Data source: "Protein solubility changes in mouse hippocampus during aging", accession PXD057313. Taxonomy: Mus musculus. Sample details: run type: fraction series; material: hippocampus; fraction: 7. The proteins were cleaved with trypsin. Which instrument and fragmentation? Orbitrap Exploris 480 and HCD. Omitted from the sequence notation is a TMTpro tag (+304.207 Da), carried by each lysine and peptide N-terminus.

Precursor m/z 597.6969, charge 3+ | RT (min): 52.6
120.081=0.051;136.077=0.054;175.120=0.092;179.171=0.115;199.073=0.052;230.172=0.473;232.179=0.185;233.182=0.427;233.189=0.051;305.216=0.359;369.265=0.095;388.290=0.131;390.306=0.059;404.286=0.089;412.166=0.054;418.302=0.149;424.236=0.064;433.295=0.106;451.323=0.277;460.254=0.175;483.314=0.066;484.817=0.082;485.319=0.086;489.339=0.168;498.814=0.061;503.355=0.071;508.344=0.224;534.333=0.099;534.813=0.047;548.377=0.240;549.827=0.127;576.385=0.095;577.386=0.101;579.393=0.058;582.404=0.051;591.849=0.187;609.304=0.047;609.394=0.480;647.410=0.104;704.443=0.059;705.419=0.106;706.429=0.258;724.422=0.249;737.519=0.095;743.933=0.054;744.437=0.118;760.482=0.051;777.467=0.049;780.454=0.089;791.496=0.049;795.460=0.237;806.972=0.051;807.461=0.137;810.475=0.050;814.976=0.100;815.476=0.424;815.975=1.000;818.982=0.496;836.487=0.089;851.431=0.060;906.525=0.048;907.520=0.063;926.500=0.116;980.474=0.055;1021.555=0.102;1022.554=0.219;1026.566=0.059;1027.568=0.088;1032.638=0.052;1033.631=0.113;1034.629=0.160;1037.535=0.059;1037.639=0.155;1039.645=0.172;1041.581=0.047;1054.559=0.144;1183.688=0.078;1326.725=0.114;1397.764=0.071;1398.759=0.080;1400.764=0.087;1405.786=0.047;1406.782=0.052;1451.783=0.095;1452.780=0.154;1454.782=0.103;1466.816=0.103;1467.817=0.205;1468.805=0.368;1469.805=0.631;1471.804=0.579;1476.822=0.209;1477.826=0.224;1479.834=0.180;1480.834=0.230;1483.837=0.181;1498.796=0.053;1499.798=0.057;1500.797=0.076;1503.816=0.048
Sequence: KQMADTGK, confident
Modifications: only the fixed ones
Calculated monoisotopic mass: 1790.0542 Da
Mass error: +8.2 ppm
Protein: Heterogeneous nuclear ribonucleoprotein U (Hnrnpu, Q8VEK3)
Position in protein: 520-527
Organism: Mus musculus
Measured neutral mass: 1790.069 Da
What each peak is: 609.39: y3 | 305.22: whole tag | 451.32: y1 | 724.42: y4 | 795.46: y5 | 508.34: y2 | 591.85: b5++ | 1054.56: y7 | 926.50: y6 | 433.30: b2++ | 534.33: b4++ | 369.27: b1++ | 737.52: b1 | 498.81: b3++ | 1037.54: y7-NH3